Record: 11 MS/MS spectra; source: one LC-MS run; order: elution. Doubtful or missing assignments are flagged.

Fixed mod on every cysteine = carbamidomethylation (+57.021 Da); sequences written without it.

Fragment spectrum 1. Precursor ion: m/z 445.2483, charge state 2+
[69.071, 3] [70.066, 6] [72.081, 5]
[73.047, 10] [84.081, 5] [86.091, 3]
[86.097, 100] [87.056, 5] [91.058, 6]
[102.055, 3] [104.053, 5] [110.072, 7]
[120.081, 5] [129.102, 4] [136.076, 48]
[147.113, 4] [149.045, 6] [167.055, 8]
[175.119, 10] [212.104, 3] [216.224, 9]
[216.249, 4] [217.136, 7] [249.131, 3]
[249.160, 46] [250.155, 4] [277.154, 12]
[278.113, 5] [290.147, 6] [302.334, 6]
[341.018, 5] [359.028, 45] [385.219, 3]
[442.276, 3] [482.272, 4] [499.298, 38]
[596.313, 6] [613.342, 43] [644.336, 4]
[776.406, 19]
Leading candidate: IYNPNIR, 98%
Calculated mass: 888.4818 Da
Explained intensity: 68%
Bonds covered: 4 of 6
Neutral mass: 888.482 Da
Fragment ions:
immonium P: 70.066
immonium L/I: 86.097
immonium N: 87.056
immonium Y: 136.076
y1: 175.119
int NP: 212.104
a2: 249.160
y4^2: 250.155
b2: 277.154
int YN: 278.113
y3-NH3: 385.219
y4-NH3: 482.272
y4: 499.298
y5-NH3: 596.313
y5: 613.342
y6: 776.406

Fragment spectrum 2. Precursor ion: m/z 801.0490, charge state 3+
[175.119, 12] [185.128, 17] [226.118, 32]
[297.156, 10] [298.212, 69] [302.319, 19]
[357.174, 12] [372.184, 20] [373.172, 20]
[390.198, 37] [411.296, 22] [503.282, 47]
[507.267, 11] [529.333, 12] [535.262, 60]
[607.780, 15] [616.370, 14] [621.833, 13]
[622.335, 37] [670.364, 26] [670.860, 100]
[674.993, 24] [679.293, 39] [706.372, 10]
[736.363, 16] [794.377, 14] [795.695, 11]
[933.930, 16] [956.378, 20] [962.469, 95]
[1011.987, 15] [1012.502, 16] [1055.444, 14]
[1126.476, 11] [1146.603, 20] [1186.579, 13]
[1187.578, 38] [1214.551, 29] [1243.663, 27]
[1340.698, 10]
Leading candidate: RYSQPPQDNQPQPAAAAYQDR, 90%
Calculated mass: 2400.1207 Da
Explained intensity: 29%
Bonds covered: 5 of 20
Neutral mass: 2400.125 Da
Fragment ions:
y1: 175.119
int QPA: 297.156
a4: 507.267
b4: 535.262
b10^2: 607.780
y7: 794.377
y17^2: 933.930
y9: 962.469
y11: 1187.578
b10: 1214.551

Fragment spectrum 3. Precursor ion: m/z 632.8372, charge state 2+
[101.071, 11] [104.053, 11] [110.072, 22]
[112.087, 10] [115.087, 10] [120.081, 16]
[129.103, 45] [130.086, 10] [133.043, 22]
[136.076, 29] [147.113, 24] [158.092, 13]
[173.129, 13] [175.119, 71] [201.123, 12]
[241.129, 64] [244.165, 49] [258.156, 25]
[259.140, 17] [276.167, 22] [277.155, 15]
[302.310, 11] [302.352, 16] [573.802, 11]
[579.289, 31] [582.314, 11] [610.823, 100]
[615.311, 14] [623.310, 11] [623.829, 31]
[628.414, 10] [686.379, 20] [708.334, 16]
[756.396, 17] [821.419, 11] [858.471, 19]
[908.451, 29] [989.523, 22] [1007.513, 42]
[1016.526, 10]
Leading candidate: TRVSLETAMTR, 99%
Calculated mass: 1263.6605 Da
Explained intensity: 51%
Bonds covered: 9 of 10
Neutral mass: 1263.660 Da
Fragment ions:
immonium M: 104.053
immonium R-NH3: 112.087
y1-NH3: 158.092
int SL-CO: 173.129
y1: 175.119
int SL: 201.123
b2-NH3: 241.129
b2: 258.156
y2-NH3: 259.140
y2: 276.167
y10-NH3^2: 573.802
y5: 579.289
y10^2: 582.314
parent-H2O^2: 623.829
b6: 686.379
y6: 708.334
y7: 821.419
b8: 858.471
y8: 908.451
y9: 1007.513

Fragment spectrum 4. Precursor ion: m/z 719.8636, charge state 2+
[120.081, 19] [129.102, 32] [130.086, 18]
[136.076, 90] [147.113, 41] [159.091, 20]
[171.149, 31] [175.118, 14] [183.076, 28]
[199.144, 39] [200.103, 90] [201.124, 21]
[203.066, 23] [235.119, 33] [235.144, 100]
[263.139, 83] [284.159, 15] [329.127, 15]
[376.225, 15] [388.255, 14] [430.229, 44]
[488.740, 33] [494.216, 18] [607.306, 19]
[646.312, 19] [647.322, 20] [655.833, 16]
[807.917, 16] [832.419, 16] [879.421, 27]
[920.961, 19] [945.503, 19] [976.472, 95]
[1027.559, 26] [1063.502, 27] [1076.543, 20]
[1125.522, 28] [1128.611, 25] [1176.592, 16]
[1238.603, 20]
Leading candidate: GAPHMILMSAPADK, 65%; GAPHMLLMSAPADK, 25%
The sequence fits with Ile and with Leu.
Neutral mass: 1437.713 Da
Fragment ions, taking the likeliest candidate:
y1-H2O: 129.102
y1-NH3: 130.086
y1: 147.113
y4: 430.229
b5: 494.216
b6: 607.306
y12-NH3^2: 647.322
y12^2: 655.833
y8: 832.419
y9: 945.503
y10: 1076.543
Likely co-fragmented peptide: YVLSPPGTAEYNK (2+, m/z 719.86): b2 263.139, b3 376.225, y8 879.421, y9 976.472, y10 1063.502, y11 1176.592

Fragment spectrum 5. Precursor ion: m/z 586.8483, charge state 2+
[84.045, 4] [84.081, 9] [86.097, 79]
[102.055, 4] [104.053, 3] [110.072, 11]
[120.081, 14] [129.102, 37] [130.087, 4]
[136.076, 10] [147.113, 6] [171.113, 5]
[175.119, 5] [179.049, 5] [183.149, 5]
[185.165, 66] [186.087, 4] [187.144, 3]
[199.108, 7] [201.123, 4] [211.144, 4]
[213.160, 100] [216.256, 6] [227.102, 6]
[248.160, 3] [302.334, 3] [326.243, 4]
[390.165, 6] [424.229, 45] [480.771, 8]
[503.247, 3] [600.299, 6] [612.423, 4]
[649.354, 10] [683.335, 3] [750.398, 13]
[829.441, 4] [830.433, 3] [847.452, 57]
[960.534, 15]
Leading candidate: IVLPTSSNLTK, 99%
Calculated mass: 1171.6812 Da
Explained intensity: 83%
Bonds covered: 6 of 10
Neutral mass: 1171.682 Da
Fragment ions:
immonium K-NH3: 84.081
immonium L/I: 86.097
y1-H2O: 129.102
y1-NH3: 130.087
y1: 147.113
int PT-CO: 171.113
int LP-CO: 183.149
a2: 185.165
int PT: 199.108
int LP: 211.144
b2: 213.160
y2: 248.160
b3: 326.243
y8^2: 424.229
y9^2: 480.771
int PTSSNL: 600.299
y6: 649.354
y7: 750.398
y8-H2O: 829.441
y8-NH3: 830.433
y8: 847.452
y9: 960.534

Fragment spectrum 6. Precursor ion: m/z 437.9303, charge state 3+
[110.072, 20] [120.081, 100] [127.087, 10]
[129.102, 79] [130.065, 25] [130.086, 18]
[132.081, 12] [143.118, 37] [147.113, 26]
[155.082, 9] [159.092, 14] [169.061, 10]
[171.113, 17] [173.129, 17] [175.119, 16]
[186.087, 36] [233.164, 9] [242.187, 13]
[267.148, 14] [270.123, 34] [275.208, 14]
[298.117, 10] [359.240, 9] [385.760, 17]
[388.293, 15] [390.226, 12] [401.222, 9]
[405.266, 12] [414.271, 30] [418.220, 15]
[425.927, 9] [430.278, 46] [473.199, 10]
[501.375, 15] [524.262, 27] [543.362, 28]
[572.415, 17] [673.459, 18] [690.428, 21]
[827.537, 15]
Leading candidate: QWGLGPTALLKK, 99%
Calculated mass: 1310.7711 Da
Explained intensity: 38%
Bonds covered: 8 of 11
Neutral mass: 1310.769 Da
Fragment ions:
y1-H2O: 129.102
y1-NH3: 130.086
y1: 147.113
immonium W: 159.092
y2: 275.208
b2-NH3: 298.117
y7^2: 385.760
y3: 388.293
y8-H2O^2: 405.266
y8^2: 414.271
y4: 501.375
b5-H2O: 524.262
y5: 572.415
y6: 673.459
y8: 827.537

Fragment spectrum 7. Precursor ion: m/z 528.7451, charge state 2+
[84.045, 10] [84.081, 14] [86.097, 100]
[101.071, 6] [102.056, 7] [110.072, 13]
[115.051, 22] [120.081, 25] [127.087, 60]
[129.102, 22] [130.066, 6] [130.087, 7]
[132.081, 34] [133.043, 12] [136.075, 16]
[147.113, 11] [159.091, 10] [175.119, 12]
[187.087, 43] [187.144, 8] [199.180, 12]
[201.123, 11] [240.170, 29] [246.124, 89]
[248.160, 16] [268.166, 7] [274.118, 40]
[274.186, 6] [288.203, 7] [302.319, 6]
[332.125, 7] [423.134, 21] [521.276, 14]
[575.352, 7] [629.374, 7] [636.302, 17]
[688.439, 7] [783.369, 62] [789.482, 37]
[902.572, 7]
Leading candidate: SWFDCITK, 99%
Calculated mass: 1055.4746 Da
Explained intensity: 54%
Bonds covered: 5 of 7
Neutral mass: 1055.476 Da
Fragment ions:
immonium K-NH3: 84.081
immonium L/I: 86.097
immonium F: 120.081
y1-H2O: 129.102
y1-NH3: 130.087
immonium C(cam): 133.043
y1: 147.113
immonium W: 159.091
a2: 246.124
y2: 248.160
b2: 274.118
int FDC: 423.134
y4: 521.276
y5: 636.302
y6: 783.369

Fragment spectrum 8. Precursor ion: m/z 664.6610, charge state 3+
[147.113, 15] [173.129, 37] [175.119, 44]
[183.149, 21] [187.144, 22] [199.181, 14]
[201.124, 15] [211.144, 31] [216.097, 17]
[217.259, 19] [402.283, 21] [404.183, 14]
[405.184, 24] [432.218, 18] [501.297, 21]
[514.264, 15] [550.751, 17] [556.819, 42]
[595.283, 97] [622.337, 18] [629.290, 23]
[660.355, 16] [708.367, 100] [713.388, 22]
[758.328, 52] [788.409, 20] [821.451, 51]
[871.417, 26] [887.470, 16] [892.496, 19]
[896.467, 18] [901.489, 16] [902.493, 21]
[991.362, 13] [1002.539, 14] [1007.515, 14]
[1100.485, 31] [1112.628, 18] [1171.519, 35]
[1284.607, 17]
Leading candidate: DREIDELNDALIYQER, 99%
Calculated mass: 1990.9596 Da
Explained intensity: 53%
Bonds covered: 11 of 15
Neutral mass: 1990.961 Da
Fragment ions:
y1: 175.119
y3: 432.218
b4: 514.264
b9^2: 550.751
y4: 595.283
b5: 629.290
y5: 708.367
b6: 758.328
y6: 821.451
b7: 871.417
y7: 892.496
y8: 1007.515
b9: 1100.485
b10: 1171.519
b11: 1284.607

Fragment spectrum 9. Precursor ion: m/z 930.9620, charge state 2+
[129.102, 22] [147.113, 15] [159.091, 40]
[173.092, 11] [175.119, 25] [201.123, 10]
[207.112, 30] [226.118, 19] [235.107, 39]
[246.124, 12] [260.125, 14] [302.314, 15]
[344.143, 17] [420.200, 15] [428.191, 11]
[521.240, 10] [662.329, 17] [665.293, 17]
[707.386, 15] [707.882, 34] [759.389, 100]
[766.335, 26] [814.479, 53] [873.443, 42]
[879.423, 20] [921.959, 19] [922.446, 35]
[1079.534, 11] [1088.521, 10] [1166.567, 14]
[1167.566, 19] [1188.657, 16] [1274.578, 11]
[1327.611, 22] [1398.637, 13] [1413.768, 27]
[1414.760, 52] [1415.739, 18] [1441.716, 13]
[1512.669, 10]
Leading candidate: DLDLLTNREELENMR, 90%
Calculated mass: 1859.9047 Da
Explained intensity: 33%
Bonds covered: 5 of 14
Neutral mass: 1859.909 Da
Fragment ions:
y1: 175.119
a2: 201.123
b3: 344.143
y3: 420.200
y5: 662.329
y12^2: 759.389
y14^2: 873.443
parent-H2O^2: 921.959
parent-NH3^2: 922.446
y10-NH3: 1274.578
b12: 1441.716
Likely co-fragmented peptide: SFLNACSSLITGSCVDK (2+, m/z 929.94): y1 147.113, b2 235.107, y4 521.240, y6 665.293, y7 766.335, y8 879.423, y10 1079.534, y11 1166.567

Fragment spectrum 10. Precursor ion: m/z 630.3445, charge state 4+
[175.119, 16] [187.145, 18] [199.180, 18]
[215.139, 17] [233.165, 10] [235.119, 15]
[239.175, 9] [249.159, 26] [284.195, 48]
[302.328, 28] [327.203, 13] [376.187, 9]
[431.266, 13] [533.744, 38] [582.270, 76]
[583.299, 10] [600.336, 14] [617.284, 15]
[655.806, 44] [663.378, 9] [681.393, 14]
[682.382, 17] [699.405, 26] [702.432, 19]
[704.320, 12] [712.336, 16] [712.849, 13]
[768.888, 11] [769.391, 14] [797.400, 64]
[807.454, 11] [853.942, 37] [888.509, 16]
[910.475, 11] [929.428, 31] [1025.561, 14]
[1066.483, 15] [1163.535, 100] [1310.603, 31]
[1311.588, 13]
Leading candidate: LTSALNVLIGIIFPHCSEQHIR, 99%
Calculated mass: 2517.3526 Da
Explained intensity: 74%
Bonds covered: 12 of 21
Neutral mass: 2517.349 Da
Fragment ions:
y1: 175.119
a2: 187.145
b2: 215.139
int PH: 235.119
int LIG: 284.195
int LNV: 327.203
int GIIF: 431.266
y8^2: 533.744
y9^2: 582.270
b6-NH3: 583.299
b6: 600.336
y10^2: 655.806
b7-H2O: 681.393
b7-NH3: 682.382
b7: 699.405
y12^2: 768.888
y6: 769.391
y13^2: 797.400
y14^2: 853.942
y15^2: 910.475
y7: 929.428
y8: 1066.483
y9: 1163.535
y10: 1310.603

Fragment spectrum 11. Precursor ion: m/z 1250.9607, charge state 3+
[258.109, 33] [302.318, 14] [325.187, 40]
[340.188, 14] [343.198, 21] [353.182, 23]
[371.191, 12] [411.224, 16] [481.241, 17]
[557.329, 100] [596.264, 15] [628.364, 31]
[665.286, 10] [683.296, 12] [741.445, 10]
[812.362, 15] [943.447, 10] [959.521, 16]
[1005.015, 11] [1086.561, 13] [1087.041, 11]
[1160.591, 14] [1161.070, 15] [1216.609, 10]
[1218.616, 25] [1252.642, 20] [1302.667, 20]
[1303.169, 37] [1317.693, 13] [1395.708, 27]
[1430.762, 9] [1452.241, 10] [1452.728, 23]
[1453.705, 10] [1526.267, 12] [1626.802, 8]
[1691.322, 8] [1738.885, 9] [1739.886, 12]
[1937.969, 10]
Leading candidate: EAGIQDSFLWTALFYAAQNGHLVCVSMLAPLEAK, 99%
Calculated mass: 3749.8586 Da
Explained intensity: 76%
Bonds covered: 18 of 33
Neutral mass: 3749.860 Da
Fragment ions:
b3: 258.109
int PLE: 340.188
a4: 343.198
b4-H2O: 353.182
b4: 371.191
int APLE: 411.224
b5-H2O: 481.241
y5: 557.329
b6-H2O: 596.264
y6: 628.364
b7-H2O: 683.296
y7: 741.445
b9-H2O: 943.447
y9: 959.521
y19^2: 1005.015
y20^2: 1086.561
b21^2: 1161.070
y22^2: 1216.609
y11: 1218.616
y24^2: 1302.667
y24^2 M+1: 1303.169
y12: 1317.693
y25^2: 1395.708
y13: 1430.762
y26^2: 1452.241
y29^2: 1626.802
y16: 1738.885
y16 M+1: 1739.886
y18: 1937.969

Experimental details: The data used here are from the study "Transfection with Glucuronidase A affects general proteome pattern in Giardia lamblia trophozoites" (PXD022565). The specimen is from Giardia duodenalis assemblage B. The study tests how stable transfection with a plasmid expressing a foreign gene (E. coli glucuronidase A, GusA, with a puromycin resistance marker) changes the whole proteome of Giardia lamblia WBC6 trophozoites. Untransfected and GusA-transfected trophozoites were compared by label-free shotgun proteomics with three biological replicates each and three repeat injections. Recorded for this sample: strain: WBC6; material: trophozoites; genotype: wild type (untransfected); medium: modified TYI-S-33. The proteins underwent trypsin digestion. Instrument: Q Exactive HF, HCD.